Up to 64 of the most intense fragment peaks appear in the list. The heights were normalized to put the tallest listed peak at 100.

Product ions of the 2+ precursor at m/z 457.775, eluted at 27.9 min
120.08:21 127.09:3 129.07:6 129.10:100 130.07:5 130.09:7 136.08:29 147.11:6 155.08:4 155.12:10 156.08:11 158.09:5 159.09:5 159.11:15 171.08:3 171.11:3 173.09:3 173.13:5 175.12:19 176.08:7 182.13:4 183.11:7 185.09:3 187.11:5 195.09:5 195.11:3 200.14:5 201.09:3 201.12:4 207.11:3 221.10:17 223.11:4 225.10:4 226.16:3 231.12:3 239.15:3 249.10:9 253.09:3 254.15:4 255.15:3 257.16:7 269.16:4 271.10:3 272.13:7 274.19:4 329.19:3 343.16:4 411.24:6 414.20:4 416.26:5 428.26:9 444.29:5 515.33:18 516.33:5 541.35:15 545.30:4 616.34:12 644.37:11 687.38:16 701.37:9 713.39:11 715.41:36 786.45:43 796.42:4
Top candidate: KAAEAAVRV
Certainty: near certain
PTMs: none | Formula: C39H71N13O12 | Theoretical neutral mass: 913.5345 Da | Share of listed intensity explained: 25% | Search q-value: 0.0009
Identified fragments:
120.08 21 ?
127.09 3 ?
129.07 6 ?
129.10 100 ?
130.07 5 ?
130.09 7 ?
136.08 29 ?
147.11 6 ?
155.08 4 ?
155.12 10 ?
156.08 11 ?
158.09 5 ?
159.09 5 ?
159.11 15 ?
171.08 3 ?
171.11 3 ?
173.09 3 ?
173.13 5 ?
175.12 19 ?
176.08 7 ?
182.13 4 b2-H2O
183.11 7 b2-NH3
185.09 3 ?
187.11 5 ?
195.09 5 ?
195.11 3 ?
200.14 5 b2
201.09 3 ?
201.12 4 ?
207.11 3 ?
221.10 17 ?
223.11 4 ?
225.10 4 ?
226.16 3 ?
231.12 3 ?
239.15 3 ?
249.10 9 ?
253.09 3 ?
254.15 4 b3-NH3
255.15 3 ?
257.16 7 y2-NH3
269.16 4 ?
271.10 3 ?
272.13 7 internal AAE
274.19 4 y2
329.19 3 ?
343.16 4 internal AAEA
411.24 6 ?
414.20 4 ?
416.26 5 ?
428.26 9 ?
444.29 5 y4
515.33 18 y5
516.33 5 ?
541.35 15 ?
545.30 4 ?
616.34 12 ?
644.37 11 y6
687.38 16 ?
701.37 9 ?
713.39 11 ?
715.41 36 y7
786.45 43 y8
796.42 4 ?

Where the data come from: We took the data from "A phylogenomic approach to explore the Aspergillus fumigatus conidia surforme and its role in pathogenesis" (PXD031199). Conditions of this sample: material: conidial surface peptides (trypsin shaving); medium: potato dextrose agar. The digestion used trypsin. Data were collected on Q Exactive HF.